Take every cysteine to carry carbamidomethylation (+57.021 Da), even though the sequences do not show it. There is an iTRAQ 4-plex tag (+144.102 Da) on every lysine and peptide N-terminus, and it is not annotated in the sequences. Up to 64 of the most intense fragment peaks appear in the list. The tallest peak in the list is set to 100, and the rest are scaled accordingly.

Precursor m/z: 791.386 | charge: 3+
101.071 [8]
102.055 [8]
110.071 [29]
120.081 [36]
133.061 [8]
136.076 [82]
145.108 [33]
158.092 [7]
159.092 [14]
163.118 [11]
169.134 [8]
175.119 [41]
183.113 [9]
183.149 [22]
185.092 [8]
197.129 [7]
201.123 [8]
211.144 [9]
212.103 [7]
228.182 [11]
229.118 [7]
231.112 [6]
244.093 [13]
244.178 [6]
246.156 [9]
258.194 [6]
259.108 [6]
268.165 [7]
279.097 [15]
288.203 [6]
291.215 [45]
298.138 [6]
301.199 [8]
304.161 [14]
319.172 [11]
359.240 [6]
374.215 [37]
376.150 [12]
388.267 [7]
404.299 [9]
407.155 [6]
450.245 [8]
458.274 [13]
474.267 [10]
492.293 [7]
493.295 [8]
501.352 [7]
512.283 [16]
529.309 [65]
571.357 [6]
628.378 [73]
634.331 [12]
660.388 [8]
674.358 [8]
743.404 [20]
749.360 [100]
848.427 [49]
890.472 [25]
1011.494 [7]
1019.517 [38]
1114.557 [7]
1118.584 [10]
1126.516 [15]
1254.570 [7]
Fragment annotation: immonium Q (101.071) | immonium E (102.055) | immonium F (120.081) | immonium Y (136.076) | whole tag (145.108) | y1-NH3 (158.092) | VP-CO internal (169.134) | y1 (175.119) | PI-CO internal (183.149) | VP internal (197.129) | VE-CO internal (201.123) | PI internal (211.144) | VE internal (229.118) | DQ internal (244.093) | b1 (246.156) | PIG internal (268.165) | YD internal (279.097) | y3 (319.172) | b2 (374.215) | PYD internal (376.150) | YDQ internal (407.155) | y5-NH3 (512.283) | y5 (529.309) | y6 (628.378) | b4 (634.331) | y7 (743.404) | b5 (749.360) | b6 (848.427) | y8 (890.472) | b7 (1011.494) | y9 (1019.517) | y10 (1118.584) | b8 (1126.516) | b9 (1254.570)
Shortlist:
1) TQPYDVYDQVEFDVPIGSR	confident
Formula: C104[13C]3H158N25[15N]O35 | Intensity explained: 73% | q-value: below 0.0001 | Protein: NADH dehydrogenase [ubiquinone] iron-sulfur protein 2, mitochondrial (Ndufs2, Q91WD5) | Neutral mass: 2371.136 Da

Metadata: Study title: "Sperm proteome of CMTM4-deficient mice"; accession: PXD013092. The specimen is from Mus musculus. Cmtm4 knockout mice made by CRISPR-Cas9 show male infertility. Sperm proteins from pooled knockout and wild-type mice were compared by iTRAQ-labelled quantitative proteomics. Conditions of this sample: material: sperm; itraq mix: Cmtm4 knockout and wild type. Digestion protease: trypsin. Mass spectrometer used: Q Exactive.